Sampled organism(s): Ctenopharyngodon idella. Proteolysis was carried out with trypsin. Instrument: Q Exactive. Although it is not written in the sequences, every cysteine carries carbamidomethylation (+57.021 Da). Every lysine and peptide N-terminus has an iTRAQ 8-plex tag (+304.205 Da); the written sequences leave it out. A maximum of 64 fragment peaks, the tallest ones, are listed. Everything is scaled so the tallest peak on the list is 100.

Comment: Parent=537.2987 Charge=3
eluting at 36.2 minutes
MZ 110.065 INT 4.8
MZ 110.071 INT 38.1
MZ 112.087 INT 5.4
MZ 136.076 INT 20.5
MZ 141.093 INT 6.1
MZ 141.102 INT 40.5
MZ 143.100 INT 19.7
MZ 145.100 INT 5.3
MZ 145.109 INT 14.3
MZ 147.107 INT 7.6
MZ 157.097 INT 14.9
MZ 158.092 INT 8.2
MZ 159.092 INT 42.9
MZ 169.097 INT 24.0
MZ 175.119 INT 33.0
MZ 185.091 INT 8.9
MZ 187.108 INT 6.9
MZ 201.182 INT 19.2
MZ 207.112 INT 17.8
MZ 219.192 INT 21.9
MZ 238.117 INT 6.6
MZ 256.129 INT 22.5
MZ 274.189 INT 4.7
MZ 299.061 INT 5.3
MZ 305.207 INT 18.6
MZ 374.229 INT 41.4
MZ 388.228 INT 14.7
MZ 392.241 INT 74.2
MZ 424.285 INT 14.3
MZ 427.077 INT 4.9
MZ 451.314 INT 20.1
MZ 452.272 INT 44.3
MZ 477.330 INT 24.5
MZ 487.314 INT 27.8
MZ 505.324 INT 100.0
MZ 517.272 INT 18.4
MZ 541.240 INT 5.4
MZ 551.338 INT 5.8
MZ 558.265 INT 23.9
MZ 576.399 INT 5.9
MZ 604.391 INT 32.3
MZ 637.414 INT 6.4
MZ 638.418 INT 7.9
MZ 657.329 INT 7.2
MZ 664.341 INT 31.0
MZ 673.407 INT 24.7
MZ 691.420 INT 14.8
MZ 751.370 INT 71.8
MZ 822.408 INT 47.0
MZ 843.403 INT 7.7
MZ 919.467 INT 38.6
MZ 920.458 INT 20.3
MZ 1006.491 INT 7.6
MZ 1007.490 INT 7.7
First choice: SLVSPASFENVR
Match probability: 0.99
Modified residues: only the fixed ones
Formula: C64[13C]7H116N19[15N]O22
Calculated monoisotopic mass: 1608.8778 Da
Matched intensity: 61%
Bond coverage: 11 of 11
Protein match: small monomeric GTPase (A0A0K0YD76)
Protein positions: 83-94
Organism: Ctenopharyngodon idella
Precursor neutral mass: 1608.874 Da
Order taken from the database: none
Ions assigned:
MZ 110.065 INT 4.8 none
MZ 110.071 INT 38.1 none
MZ 112.087 INT 5.4 immonium R-NH3
MZ 136.076 INT 20.5 none
MZ 141.093 INT 6.1 none
MZ 141.102 INT 40.5 PA-CO internal
MZ 143.100 INT 19.7 none
MZ 145.100 INT 5.3 none
MZ 145.109 INT 14.3 none
MZ 147.107 INT 7.6 none
MZ 157.097 INT 14.9 SP-CO internal
MZ 158.092 INT 8.2 y1-NH3
MZ 159.092 INT 42.9 none
MZ 169.097 INT 24.0 PA internal
MZ 175.119 INT 33.0 y1
MZ 185.091 INT 8.9 SP internal
MZ 187.108 INT 6.9 VS internal
MZ 201.182 INT 19.2 none
MZ 207.112 INT 17.8 none
MZ 219.192 INT 21.9 none
MZ 238.117 INT 6.6 SPA-H2O internal
MZ 256.129 INT 22.5 SPA internal
MZ 274.189 INT 4.7 y2
MZ 299.061 INT 5.3 none
MZ 305.207 INT 18.6 none
MZ 374.229 INT 41.4 none
MZ 388.228 INT 14.7 y3
MZ 392.241 INT 74.2 b1
MZ 424.285 INT 14.3 none
MZ 427.077 INT 4.9 none
MZ 451.314 INT 20.1 none
MZ 452.272 INT 44.3 none
MZ 477.330 INT 24.5 a2
MZ 487.314 INT 27.8 b2-H2O
MZ 505.324 INT 100.0 b2
MZ 517.272 INT 18.4 y4
MZ 541.240 INT 5.4 none
MZ 551.338 INT 5.8 none
MZ 558.265 INT 23.9 none
MZ 576.399 INT 5.9 a3
MZ 604.391 INT 32.3 b3
MZ 637.414 INT 6.4 none
MZ 638.418 INT 7.9 none
MZ 657.329 INT 7.2 none
MZ 664.341 INT 31.0 y5
MZ 673.407 INT 24.7 b4-H2O
MZ 691.420 INT 14.8 b4
MZ 751.370 INT 71.8 y6
MZ 822.408 INT 47.0 y7
MZ 843.403 INT 7.7 none
MZ 919.467 INT 38.6 y8
MZ 920.458 INT 20.3 none
MZ 1006.491 INT 7.6 y9
MZ 1007.490 INT 7.7 y9 M+1